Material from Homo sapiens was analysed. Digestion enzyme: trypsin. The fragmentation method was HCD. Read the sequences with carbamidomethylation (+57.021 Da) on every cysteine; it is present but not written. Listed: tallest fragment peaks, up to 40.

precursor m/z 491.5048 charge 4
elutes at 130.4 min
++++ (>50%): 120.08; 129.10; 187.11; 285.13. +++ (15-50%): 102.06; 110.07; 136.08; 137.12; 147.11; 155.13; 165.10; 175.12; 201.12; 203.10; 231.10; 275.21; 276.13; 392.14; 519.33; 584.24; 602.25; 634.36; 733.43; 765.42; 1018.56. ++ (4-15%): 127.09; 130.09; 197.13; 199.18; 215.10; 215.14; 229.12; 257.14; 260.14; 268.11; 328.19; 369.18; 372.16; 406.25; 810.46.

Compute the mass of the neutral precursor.
A neutral mass of 1961.990 Da follows from (m/z − 1.00728) × 4.

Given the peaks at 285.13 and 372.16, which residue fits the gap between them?
Spacing 87.03 -> serine (S), residue mass 87.03.

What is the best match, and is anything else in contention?
FHSETLTEGDLVDLMKK, confident

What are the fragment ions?
102.06 -> imm E; 110.07 -> imm H; 120.08 -> imm F; 129.10 -> y_1-H2O+; 130.09 -> y_1-NH3+; 147.11 -> y_1+; 187.11 -> int VD-CO; 197.13 -> int TL-H2O; 201.12 -> int DL-CO; 203.10 -> int ET-CO; 215.10 -> int VD; 215.14 -> int TL; 229.12 -> int DL; 231.10 -> int ET; 257.14 -> a_2+; 260.14 -> int MK; 275.21 -> y_2+; 285.13 -> b_2+; 328.19 -> int DLV; 372.16 -> b_3+; 406.25 -> y_3+; 519.33 -> y_4+; 584.24 -> b_5-H2O+; 602.25 -> b_5+; 634.36 -> y_5+; 733.43 -> y_6+; 1018.56 -> y_9+

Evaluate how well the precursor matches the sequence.
The computed m/z is 491.5015; the error is therefore +6.7 ppm.

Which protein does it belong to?
Carbonyl reductase [NADPH] 3 (CBR3, O75828), residues 158 to 174.

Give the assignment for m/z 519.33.
That peak, m/z 519.33, is y_4+: the last 4 residues (LMKK), charge 1+.